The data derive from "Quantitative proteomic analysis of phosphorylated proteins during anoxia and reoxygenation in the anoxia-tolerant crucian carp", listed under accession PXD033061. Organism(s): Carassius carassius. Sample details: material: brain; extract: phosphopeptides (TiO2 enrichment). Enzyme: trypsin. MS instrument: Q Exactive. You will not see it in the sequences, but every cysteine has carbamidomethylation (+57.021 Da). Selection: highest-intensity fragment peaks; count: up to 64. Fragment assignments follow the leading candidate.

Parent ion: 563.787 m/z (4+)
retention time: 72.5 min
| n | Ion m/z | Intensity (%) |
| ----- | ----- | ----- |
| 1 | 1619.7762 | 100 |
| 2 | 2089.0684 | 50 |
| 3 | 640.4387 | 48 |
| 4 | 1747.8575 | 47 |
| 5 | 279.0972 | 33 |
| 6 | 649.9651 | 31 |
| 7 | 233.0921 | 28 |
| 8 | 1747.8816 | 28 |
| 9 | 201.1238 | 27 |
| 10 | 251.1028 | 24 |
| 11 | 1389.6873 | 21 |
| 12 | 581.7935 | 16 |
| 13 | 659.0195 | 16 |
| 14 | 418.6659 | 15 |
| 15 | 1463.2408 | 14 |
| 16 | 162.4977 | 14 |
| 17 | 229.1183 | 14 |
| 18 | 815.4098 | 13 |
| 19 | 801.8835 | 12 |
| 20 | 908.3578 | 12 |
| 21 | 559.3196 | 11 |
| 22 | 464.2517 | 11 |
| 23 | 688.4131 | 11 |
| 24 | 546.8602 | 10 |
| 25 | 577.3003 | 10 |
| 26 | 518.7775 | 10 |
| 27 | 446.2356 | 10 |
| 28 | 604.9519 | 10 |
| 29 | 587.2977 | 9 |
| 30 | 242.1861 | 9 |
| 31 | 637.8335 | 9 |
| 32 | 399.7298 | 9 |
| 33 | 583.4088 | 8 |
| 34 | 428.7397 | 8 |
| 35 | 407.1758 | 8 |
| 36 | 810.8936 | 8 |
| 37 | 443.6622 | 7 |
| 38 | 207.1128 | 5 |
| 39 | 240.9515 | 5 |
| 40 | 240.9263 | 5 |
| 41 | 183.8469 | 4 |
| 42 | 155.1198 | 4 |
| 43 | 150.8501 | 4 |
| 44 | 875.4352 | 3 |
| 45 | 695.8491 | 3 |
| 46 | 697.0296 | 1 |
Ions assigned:
- y4, 446.2356
- y5, 559.3196
- y11²⁺, 637.8335
- y12, 1389.6873
- y14, 1619.7762
- y15, 1747.8816
- y18, 2089.0684
- y18³⁺, 697.0296
- b2, 279.0972
- y2-NH3, 201.1238
- y7-H2O²⁺, 399.7298
- y8-H2O²⁺, 464.2517
- y14-NH3²⁺, 801.8835
- a2, 251.1028
- int DL, 229.1183
- int LK, 242.1861
Rank 1: YDLLKTEDLTDEEKLNNAK
Assignment confidence: 90%
Close rivals: nothing close
Modifications: none; Monoisotopic mass: 2251.1220 Da; Source protein: Plastin-2 (LOC113109190, A0A6P6Q976); Stretches of unproven order: T6-E7, L9-K14, N16-K19